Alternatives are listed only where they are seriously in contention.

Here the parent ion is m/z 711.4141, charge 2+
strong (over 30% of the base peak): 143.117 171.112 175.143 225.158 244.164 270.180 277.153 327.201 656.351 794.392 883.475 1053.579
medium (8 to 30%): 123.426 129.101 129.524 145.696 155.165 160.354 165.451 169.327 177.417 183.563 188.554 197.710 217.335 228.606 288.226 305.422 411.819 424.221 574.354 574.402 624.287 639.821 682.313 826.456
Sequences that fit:
* VAVVGLGGLGHMAIK (90%)
Molecular formula: C64H112N18O16S | Theoretical neutral mass: 1420.8224 Da | Precursor mass error: -6.2 ppm | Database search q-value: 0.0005 | Source protein: Alcohol dehydrogenase GroES domain protein (Fjoh_3293, A5FER6)
Peak annotations: 171.112 (b2), 270.180 (b3), 1053.579 (y11), 883.475 (y9), 143.117 (a2), 656.351 (y6), 327.201 (internal AVVG), 826.456 (y8), 129.101 (y1-H2O)

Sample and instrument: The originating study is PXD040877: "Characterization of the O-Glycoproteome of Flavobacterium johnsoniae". Sampled organism(s): Flavobacterium johnsoniae UW101. The proteins were cleaved with trypsin. Instrument: Orbitrap Fusion Lumos.